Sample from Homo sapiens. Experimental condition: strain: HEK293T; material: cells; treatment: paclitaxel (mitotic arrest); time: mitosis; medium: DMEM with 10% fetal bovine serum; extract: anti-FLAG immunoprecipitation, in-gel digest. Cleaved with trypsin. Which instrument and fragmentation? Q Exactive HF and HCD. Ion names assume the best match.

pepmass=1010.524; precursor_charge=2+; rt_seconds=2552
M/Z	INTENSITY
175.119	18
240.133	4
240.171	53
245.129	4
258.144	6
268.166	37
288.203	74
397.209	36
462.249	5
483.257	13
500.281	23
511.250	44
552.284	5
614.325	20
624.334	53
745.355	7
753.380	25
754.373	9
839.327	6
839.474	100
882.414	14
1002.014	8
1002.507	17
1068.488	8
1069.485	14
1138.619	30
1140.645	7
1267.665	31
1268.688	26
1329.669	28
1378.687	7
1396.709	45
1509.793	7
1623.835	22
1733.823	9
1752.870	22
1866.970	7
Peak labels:
175.12  y1
240.17  a2
268.17  b2
288.20  y2
397.21  b3
483.26  y4-NH3
500.28  y4
511.25  b4
614.33  y5
624.33  b5
753.38  b6
839.47  y7
882.41  b7
1002.01  precursor-NH3^2+
1002.51  precursor-NH3^2+ iso1
1068.49  b9
1138.62  y10
1267.67  y11
1378.69  y12-H2O
1396.71  y12
1509.79  y13
1623.84  y14
1752.87  y15
Possible sequences:
#1 [Carbamidomethyl]-PLENLEEEGLPKNPDLR	moderate